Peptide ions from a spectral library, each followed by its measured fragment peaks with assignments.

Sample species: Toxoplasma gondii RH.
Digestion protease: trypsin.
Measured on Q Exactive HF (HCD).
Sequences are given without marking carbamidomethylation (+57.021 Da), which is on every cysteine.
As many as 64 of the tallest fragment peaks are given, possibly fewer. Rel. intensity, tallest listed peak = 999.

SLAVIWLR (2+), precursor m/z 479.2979
69.377 16
70.066 23
72.082 61 V immonium
73.029 18
80.378 16
86.097 269 L/I immonium
87.045 100
87.056 49
89.054 31
89.060 549
95.050 22
99.045 19
107.071 44
109.459 14
111.044 64
113.060 27
120.081 35
128.107 29
131.071 19
133.086 289
137.061 17
143.118 69 internal AV-CO
151.097 23
151.111 13
155.070 40
159.092 58 W immonium
171.113 43 internal AV
173.129 999 a_2
175.119 119 y_1
177.113 47
195.123 42
199.097 17
201.124 415 b_2
235.105 15
239.149 21
271.177 34 y_2-NH3
272.159 159 b_3
284.197 30 internal LAV
288.203 32 y_2
300.171 37 internal IW
302.536 28
371.232 20 b_4
378.894 19
402.654 16
457.259 36 y_3-NH3
461.263 19
470.273 19 internal AVIW
474.283 124 y_3
587.366 245 y_4
686.436 171 y_5
744.841 46
757.323 29
757.473 468 y_6
Confidence: 99%

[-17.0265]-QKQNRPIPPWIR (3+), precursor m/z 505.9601
110.072 126
112.087 51 R-NH3 immonium
115.087 47
116.070 42
120.081 257
129.066 101
129.103 999
130.086 102
133.086 139
136.076 230
143.118 56
147.077 215
147.113 103
171.113 45
173.129 148
175.071 101
175.119 259 y_1
183.149 111
199.181 98
201.123 106
202.108 46
215.139 55
218.150 42
222.123 51 b_2-H2O
227.175 76
240.134 169 b_2
258.144 84
270.145 80
306.145 72
317.216 79
319.673 43 b_5++
334.699 72 y_5++
354.204 45
368.194 81 b_3
381.194 53 internal PPW
390.210 91
402.228 48
410.743 180
419.989 51
459.269 68
493.806 67
500.280 54 p-NH3+++
517.809 44 y_8++
549.317 46
558.322 97
571.335 392 y_4
573.367 67
574.835 49 y_9++
614.864 113
621.867 51
630.852 46
638.334 75 b_5
638.866 80 y_10++
639.359 77
668.388 307 y_5
671.407 43
741.433 47
744.582 58
744.706 41
780.368 64
798.491 48
820.477 146 a_7
848.475 74 b_7
858.510 43
Confidence: 90%

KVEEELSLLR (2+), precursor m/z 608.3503
84.045 154 E-H2O immonium
84.081 859 K-NH3 immonium
86.097 668 L/I immonium
101.072 257
101.108 113 a_1
102.056 77 E immonium
104.053 94
110.072 53
120.081 126
129.066 44
129.102 999
130.086 150
136.076 194
143.082 412
147.113 264
155.082 99
171.113 52
172.108 97
175.119 197 y_1
182.129 81
183.112 49
183.149 139
191.085 214
200.103 54
200.139 106
201.123 62
210.124 48
219.080 50
228.134 44
228.170 48 b_2
229.118 60
240.097 48
244.093 70
248.161 124
272.174 50
310.176 192
425.203 56
484.289 60
488.318 65 y_4
493.237 144
529.308 67
554.248 70
585.347 52
601.400 89 y_5
606.323 54
613.329 83
653.318 54
654.318 70
730.452 105 y_6
745.387 55
753.384 48
764.388 175
809.454 107
855.458 52
859.491 154 y_7
860.478 63
868.412 84
877.481 45
915.483 75
940.544 64
970.516 54 y_8-H2O
988.532 480 y_8
1041.569 50 b_9
1087.600 281 y_9
Confidence: 99%

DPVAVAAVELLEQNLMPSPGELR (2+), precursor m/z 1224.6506
268.166 75 internal PVA
274.274 997
288.203 123 y_2
302.538 159
312.155 140 b_3
344.147 79
383.193 297 b_4
482.259 164 b_5
553.299 187 b_6
571.320 137 y_5
624.335 241 b_7
677.918 69
723.409 233 b_8
745.681 191
755.405 999 y_7
852.435 175 b_9
853.456 103
886.444 257 y_8
965.534 124 b_10
1113.566 83 y_10
1241.631 77 y_11
1370.667 140 y_12
1483.763 147 y_13
1596.831 107 y_14
1725.877 102 y_15
1825.945 93
1967.012 97 y_18
Confidence: 99%